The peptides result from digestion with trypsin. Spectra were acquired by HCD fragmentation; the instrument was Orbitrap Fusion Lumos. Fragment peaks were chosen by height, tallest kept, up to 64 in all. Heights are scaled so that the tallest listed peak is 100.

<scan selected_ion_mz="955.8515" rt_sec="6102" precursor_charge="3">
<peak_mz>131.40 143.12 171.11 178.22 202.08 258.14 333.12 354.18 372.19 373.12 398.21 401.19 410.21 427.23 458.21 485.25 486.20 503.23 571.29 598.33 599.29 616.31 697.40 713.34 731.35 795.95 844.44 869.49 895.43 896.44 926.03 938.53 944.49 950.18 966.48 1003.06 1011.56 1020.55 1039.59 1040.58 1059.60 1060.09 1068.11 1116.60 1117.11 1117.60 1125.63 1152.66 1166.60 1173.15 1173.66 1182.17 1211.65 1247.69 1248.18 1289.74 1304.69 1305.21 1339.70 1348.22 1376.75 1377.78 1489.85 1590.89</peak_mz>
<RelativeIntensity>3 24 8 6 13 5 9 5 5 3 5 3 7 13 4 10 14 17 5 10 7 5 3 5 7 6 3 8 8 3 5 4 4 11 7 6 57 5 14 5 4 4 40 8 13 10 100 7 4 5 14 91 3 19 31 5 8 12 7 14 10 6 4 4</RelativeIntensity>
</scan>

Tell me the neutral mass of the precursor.
2864.533 Da, obtained as 3 × (m/z − 1.00728).

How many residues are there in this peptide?
Number of residues: 26.

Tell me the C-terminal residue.
K (lysine).

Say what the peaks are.
143.12 a2, 171.11 b2, 202.08 int(SN), 258.14 b3, 333.12 int(SNM), 354.18 b4-H2O, 372.19 b4, 398.21 y3, 485.25 y4, 486.20 b5-NH3, 503.23 b5, 598.33 y5, 599.29 b6-NH3, 616.31 b6, 697.40 y6, 713.34 b7-H2O, 731.35 b7, 795.95 y14++, 869.49 y15++, 926.03 y16++, 938.53 y8, 950.18 precursor-NH3+++, 1003.06 y18-NH3++, 1011.56 y18++, 1039.59 y9, 1059.60 y19-NH3++, 1068.11 y19++, 1116.60 y20-H2O++, 1117.11 y20-NH3++, 1125.63 y20++, 1152.66 y10, 1173.15 y21-H2O++, 1173.66 y21-NH3++, 1182.17 y21++, 1247.69 y22++, 1248.18 y22++ isotope, 1289.74 y11, 1304.69 y23++, 1339.70 y24-NH3++, 1348.22 y24++, 1376.75 y12, 1489.85 y13, 1590.89 y14

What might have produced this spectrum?
GISNMLDINGLFTLSHITQLVLSHNK - almost certain, 99%

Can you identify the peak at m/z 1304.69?
Peak at m/z 1304.69, assigned y23++: the last 23 residues (NMLDINGLFTLSHITQLVLSHNK), charge 2+.

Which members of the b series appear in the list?
b2, b3, b4, b5, b6 and b7.

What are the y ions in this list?
y3, y4, y5, y6, y8, y9, y10, y11, y12, y13, y14, y15, y16, y18, y19, y20, y21, y22, y23 and y24.